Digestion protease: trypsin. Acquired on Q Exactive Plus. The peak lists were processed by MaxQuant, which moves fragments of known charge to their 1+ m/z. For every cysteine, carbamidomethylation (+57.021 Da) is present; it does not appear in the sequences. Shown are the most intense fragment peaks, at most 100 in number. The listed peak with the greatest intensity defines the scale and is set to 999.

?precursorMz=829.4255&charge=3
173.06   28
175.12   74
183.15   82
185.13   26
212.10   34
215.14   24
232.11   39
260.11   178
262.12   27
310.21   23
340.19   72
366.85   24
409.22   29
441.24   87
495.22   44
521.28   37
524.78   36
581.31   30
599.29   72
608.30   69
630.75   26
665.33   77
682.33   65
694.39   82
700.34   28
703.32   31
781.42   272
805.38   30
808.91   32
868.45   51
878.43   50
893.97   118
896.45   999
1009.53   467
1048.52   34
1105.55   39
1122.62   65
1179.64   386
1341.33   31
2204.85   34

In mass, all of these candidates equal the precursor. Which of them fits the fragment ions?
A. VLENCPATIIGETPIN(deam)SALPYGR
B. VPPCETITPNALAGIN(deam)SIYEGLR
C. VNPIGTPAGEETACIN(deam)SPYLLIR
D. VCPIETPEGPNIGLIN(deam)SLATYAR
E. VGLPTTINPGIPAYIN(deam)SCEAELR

Final answer: D, VCPIETPEGPNIGLIN(deam)SLATYAR.

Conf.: very high, 99%
Fragment annotation: {"896.45": "y8", "1009.53": "y9", "1179.64": "y11", "781.42": "y7", "260.11": "b2", "893.97": "y17^2+", "441.24": "int. PIET", "694.39": "y6", "175.12": "y1", "340.19": "int. PIE", "608.30": "int. PEGPNI", "682.33": "b6-H2O", "1122.62": "y10", "878.43": "y8-H2O", "495.22": "int. PEGPN", "232.11": "a2", "212.10": "int. PN", "581.31": "y5", "409.22": "y3", "700.34": "b6", "185.13": "int. LA"}